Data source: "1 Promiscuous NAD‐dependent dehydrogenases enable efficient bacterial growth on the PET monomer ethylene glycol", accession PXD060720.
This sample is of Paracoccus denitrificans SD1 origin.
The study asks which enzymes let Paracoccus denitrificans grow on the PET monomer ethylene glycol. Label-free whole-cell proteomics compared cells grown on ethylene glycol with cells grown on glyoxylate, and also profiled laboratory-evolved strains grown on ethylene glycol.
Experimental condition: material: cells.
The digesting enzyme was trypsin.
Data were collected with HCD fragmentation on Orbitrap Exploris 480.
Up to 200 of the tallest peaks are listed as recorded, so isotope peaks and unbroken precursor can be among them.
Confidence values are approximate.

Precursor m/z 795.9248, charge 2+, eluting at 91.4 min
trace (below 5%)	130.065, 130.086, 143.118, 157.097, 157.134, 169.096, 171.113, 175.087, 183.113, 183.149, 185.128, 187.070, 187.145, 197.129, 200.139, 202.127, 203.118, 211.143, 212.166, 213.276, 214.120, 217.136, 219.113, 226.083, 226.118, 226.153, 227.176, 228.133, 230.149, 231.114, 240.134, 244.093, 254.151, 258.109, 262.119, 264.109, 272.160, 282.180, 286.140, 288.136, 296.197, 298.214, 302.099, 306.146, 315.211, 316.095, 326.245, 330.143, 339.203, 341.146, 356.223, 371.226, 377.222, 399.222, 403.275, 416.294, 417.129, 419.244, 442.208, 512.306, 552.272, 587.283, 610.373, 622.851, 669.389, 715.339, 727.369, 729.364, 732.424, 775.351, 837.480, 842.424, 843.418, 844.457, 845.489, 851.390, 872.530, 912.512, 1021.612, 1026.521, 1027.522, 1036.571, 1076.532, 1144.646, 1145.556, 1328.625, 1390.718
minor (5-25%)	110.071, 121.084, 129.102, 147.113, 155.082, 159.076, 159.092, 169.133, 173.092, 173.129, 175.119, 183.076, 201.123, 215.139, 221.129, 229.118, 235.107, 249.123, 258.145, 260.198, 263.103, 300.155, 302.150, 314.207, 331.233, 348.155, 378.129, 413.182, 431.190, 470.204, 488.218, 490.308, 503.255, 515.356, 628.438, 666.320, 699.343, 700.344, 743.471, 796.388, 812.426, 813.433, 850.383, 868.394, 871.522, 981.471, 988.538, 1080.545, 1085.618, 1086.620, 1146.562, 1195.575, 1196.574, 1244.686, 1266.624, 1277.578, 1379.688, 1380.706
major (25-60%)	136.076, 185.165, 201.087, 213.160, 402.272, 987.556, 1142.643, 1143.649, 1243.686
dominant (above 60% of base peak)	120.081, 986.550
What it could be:
- EAFTGVDQDLLAALK 99%
Modifications: none; Chemical formula: C71H115N17O24; Error: +3.1 ppm; Share of listed intensity explained: 53%; Backbone bonds with an ion: 13 of 14; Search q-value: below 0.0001; Protein match: Nitrite/sulfite reductase, hemoprotein beta-component, ferrodoxin domain protein (Pden_0655, A1AZS3); Protein positions: 276-290; Taxon: Paracoccus denitrificans; Measured neutral mass: 1589.835 Da; Order not fixed by the main ion series: E1-A2
Annotated peaks: imm F at 120.081, imm F+i at 121.084, y1-H2O at 129.102, y1-NH3 at 130.086, y1 at 147.113, int(GV) at 157.097, int(LA-CO) at 157.134, int(TG) at 159.076, a2 at 173.092, b2-H2O at 183.076, int(LA) at 185.128, b2 at 201.087, int(DL-CO) at 201.123, int(DL-CO)+i at 202.127, int(AF) at 219.113, int(FT-CO) at 221.129, int(LL) at 227.176, int(DL) at 229.118, int(FT-H2O) at 231.114, int(TGV-H2O) at 240.134, int(DQ) at 244.093, int(FT) at 249.123, int(TGV) at 258.145, y2 at 260.198, int(FTG-H2O) at 288.136, int(LLA) at 298.214, int(FTG) at 306.146, y3-NH3 at 314.207, y3-NH3+i at 315.211, b3-H2O at 330.143, y3 at 331.233, b3 at 348.155, y4 at 402.272, y4+i at 403.275, b4-H2O at 431.190, b5-H2O at 488.218, y5 at 515.356, b6-H2O at 587.283, y6 at 628.438, y7 at 743.471, y8 at 871.522, y8+i at 872.530, y9 at 986.550, y9+i at 987.556, y10 at 1085.618, y10+i at 1086.620, y11 at 1142.643, y11+i at 1143.649, y11+2i at 1144.646, y12 at 1243.686, y12+i at 1244.686